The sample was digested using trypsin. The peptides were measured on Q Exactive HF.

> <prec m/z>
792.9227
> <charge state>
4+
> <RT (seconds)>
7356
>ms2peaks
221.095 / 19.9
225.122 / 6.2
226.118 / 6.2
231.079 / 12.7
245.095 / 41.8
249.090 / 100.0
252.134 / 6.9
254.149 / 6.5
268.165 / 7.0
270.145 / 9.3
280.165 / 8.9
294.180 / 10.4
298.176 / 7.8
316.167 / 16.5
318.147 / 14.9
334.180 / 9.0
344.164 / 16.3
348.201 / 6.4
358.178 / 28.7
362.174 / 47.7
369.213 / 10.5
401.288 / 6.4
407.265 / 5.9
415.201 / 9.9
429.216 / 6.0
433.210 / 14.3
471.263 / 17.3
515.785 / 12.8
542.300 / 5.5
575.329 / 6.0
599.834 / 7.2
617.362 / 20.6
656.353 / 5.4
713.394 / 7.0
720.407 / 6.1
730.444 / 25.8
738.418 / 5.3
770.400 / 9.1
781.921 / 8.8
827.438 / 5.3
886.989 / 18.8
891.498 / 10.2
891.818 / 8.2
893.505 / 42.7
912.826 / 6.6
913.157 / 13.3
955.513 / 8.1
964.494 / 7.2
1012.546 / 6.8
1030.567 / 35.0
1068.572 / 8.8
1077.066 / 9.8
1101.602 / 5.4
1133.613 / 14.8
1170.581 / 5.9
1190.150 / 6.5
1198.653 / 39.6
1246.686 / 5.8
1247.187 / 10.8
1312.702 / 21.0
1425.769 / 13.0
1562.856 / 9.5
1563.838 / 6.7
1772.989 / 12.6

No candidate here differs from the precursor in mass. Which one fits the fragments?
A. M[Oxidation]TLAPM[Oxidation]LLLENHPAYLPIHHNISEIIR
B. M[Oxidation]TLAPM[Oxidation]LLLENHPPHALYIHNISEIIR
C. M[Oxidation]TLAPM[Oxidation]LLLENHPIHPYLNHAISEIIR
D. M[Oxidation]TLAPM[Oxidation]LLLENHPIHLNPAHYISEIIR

Answer: D, M[Oxidation]TLAPM[Oxidation]LLLENHPIHLNPAHYISEIIR.

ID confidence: near certain
Marked peaks: 249.090 [b(2)] | 362.174 [b(3)] | 893.505 [y(7)] | 245.095 [int PM[Oxidation]] | 1198.653 [y(10)] | 1030.567 [y(8)] | 358.178 [int PM[Oxidation]L] | 730.444 [y(6)] | 1312.702 [y(11)] | 617.362 [y(5)] | 221.095 [a(2)] | 886.989 [y(15)^2] | 471.263 [int PM[Oxidation]LL] | 344.164 [b(3)-H2O] | 1133.613 [y(19)^2] | 433.210 [b(4)] | 913.157 [y(23)^3 iso1] | 1425.769 [y(12)] | 515.785 [y(8)^2] | 231.079 [b(2)-H2O] | 1772.989 [y(15)] | 1247.187 [y(21)^2 iso1] | 369.213 [b(4)-CH4SO] | 415.201 [b(4)-H2O] | 1077.066 [y(18)^2] | 1562.856 [y(13)] | 334.180 [a(3)] | 781.921 [y(13)^2] | 955.513 [y(16)^2] | 298.176 [b(3)-CH4SO] | 599.834 [y(10)^2] | 713.394 [y(12)^2] | 1012.546 [y(17)^2] | 912.826 [y(23)^3] | 1190.150 [y(20)^2] | 401.288 [y(3)] | 348.201 [int HPI] | 429.216 [int LAPM[Oxidation]] | 575.329 [int PIHLN] | 1246.686 [y(21)^2] | 542.300 [y(9)-H2O^2] | 1101.602 [y(9)]